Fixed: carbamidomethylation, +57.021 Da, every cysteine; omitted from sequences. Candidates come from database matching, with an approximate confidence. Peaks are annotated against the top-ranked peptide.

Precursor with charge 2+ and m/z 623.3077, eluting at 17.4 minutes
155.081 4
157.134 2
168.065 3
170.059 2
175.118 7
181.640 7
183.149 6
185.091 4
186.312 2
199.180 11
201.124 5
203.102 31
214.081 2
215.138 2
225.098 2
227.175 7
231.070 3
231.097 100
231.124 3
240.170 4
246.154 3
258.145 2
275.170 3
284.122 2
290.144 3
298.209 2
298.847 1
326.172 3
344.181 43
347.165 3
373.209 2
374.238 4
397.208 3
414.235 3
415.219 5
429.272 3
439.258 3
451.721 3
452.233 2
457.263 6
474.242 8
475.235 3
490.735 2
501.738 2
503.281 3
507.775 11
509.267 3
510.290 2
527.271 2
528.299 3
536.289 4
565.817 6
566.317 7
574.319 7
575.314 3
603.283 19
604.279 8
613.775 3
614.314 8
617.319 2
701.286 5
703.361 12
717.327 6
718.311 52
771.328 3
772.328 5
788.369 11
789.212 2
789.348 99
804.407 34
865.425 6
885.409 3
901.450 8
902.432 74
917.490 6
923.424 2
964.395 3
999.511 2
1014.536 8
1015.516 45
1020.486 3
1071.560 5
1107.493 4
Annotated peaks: y1 at 175.118, y4 at 474.242, y5 at 603.283, y6 at 718.311, y7 at 789.348, y8 at 902.432, y8++ at 451.721, y9 at 1015.516, b2 at 231.097, b3 at 344.181, b4 at 457.263, b5 at 528.299, y6-NH3 at 701.286, y7-NH3 at 772.328, y8-NH3 at 885.409, b3-H2O at 326.172, b4-H2O at 439.258, b5-H2O at 510.290, a2 at 203.102, a4 at 429.272, internal IL-CO at 199.180, internal IL at 227.175
Matches: {"TEILAN(+0.98)EQGNR": 0.55, "TEILANEQGN(+0.98)R": 0.40}
Species: Saccharomyces cerevisiae
Precursor neutral mass: 1244.601 Da

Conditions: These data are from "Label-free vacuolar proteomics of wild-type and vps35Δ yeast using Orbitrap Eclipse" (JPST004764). The material is from Saccharomyces cerevisiae. Recorded for this sample: strain: BY4741; material: isolated vacuoles; genotype: vps35 deletion; time: stationary phase. The digest was prepared with trypsin. Precursors were fragmented using HCD; instrument: Orbitrap Eclipse.